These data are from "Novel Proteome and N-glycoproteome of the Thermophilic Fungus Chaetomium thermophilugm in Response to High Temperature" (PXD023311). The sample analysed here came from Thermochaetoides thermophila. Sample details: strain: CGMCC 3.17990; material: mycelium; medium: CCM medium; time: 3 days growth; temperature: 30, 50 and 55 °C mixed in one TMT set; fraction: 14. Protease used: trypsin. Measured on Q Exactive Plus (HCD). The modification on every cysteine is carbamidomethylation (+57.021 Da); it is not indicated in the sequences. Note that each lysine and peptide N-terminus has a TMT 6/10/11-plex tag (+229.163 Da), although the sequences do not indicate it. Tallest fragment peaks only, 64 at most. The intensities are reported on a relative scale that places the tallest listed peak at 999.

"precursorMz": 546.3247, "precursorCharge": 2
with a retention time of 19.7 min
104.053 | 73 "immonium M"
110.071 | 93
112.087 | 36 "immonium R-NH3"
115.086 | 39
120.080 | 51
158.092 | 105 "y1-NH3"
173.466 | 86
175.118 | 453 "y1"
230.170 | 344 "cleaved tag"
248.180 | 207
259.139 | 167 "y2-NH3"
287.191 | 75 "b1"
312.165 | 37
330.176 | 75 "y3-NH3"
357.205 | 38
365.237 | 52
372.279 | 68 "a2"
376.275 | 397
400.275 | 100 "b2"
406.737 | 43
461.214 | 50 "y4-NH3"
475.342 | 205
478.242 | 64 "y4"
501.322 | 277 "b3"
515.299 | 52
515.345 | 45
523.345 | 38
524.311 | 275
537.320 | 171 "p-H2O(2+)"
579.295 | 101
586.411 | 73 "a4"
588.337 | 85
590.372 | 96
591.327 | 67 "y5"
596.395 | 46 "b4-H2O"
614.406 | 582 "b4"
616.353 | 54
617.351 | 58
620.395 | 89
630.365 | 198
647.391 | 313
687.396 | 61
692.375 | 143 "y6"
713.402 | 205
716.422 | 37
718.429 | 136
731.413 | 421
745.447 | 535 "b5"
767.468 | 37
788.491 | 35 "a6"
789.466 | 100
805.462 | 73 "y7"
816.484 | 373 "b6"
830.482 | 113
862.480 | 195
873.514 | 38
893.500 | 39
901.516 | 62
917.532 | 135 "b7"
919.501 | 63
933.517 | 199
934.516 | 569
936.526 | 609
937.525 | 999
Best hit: GLTIMATR
Match confidence: very high, 99%
Alternatives: none
Chemical formula: C44[13C]4H87N12[15N]O13S
Theoretical neutral mass: 1090.6372 Da
Backbone bonds with an ion: 7 of 7
Protein match: Endodeoxyribonuclease-like protein (CTHT_0030030, G0S8I7)
Location: 50-57
Taxon: Chaetomium thermophilum